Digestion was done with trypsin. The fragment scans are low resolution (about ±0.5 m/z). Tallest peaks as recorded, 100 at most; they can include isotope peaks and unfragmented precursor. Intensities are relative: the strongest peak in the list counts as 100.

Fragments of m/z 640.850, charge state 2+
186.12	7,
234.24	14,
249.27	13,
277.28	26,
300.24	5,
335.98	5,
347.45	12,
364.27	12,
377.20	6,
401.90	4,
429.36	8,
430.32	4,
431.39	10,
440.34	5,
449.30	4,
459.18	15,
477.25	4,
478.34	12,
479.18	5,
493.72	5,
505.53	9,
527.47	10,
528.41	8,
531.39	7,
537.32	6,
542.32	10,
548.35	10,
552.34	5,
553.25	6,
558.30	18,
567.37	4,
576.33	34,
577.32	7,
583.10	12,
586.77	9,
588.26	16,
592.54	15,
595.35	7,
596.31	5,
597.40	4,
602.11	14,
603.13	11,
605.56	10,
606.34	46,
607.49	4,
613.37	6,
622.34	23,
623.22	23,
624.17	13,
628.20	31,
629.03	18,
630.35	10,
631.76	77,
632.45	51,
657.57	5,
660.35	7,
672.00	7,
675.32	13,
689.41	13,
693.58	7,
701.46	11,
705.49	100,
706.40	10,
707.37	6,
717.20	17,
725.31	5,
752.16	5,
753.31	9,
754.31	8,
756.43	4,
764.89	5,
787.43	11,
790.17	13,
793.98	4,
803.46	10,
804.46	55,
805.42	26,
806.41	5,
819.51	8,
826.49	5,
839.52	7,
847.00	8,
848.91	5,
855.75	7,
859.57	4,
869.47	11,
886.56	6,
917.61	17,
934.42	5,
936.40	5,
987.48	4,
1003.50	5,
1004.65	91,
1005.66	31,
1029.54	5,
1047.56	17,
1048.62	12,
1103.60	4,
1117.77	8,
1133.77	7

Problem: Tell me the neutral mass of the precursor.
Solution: Multiplying (m/z − 1.00728) by 2 gives a neutral mass of 1279.685 Da.

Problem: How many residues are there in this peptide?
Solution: 11 residues long.

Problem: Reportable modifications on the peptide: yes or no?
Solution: No modification to report.

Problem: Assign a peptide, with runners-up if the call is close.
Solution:
1) FESLVVQMLSK: near certain

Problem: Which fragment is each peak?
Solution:
- y2, 234.24
- y4, 478.34
- y5, 606.34
- y6, 705.49
- y7, 804.46
- y8, 917.61
- y9, 1004.65
- y10, 1133.77
- y10++, 567.37
- b2, 277.28
- b3, 364.27
- b4, 477.25
- b5, 576.33
- b6, 675.32
- b7, 803.46
- b9, 1047.56
- b5-H2O, 558.30
- b9-H2O, 1029.54
- a2, 249.27
- a4, 449.30
- a5, 548.35
- b4-H2O or y8++, 459.18
- parent-H2O++, 631.76
- b5 isotope, 577.32
- y5 isotope, 607.49
- y6 isotope, 706.40
- y7 isotope, 805.42
- y9 isotope, 1005.66
- b9 isotope, 1048.62

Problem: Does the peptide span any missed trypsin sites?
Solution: Count: 0.